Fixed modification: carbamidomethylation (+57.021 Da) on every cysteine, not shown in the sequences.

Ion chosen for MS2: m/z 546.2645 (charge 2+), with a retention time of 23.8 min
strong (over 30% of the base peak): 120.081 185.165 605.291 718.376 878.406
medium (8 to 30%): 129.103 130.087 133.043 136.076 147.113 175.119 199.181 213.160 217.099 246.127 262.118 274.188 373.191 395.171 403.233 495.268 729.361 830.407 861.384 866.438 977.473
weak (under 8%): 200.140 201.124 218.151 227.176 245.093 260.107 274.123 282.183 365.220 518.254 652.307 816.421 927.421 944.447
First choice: FNTSNYFAK
Chance of being right: 99%
Modifications: none; Elemental formula: C51H70N12O15; Explained intensity: 35%; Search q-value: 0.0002; Observed mass: 1090.514 Da
Peak annotations: [(120.081, "immonium F"), (129.103, "y1-H2O"), (130.087, "y1-NH3"), (136.076, "immonium Y"), (147.113, "y1"), (200.140, "y2-H2O"), (201.124, "y2-NH3"), (218.151, "y2"), (245.093, "b2-NH3"), (262.118, "b2"), (365.220, "y3"), (729.361, "y6"), (830.407, "y7"), (927.421, "y8-NH3"), (944.447, "y8")]

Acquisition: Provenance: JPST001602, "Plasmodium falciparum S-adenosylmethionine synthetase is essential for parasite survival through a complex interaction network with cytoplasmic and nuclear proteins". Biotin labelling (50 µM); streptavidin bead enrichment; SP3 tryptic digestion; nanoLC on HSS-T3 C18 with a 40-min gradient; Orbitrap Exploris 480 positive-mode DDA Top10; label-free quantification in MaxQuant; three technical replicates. Sample conditions: organism: Plasmodium falciparum; strain: NF54; extract: streptavidin pull-down of biotinylated proteins; method: nanoLC-MS/MS Orbitrap Exploris 480 DDA positive mode. Digest: trypsin. Fragmentation = HCD.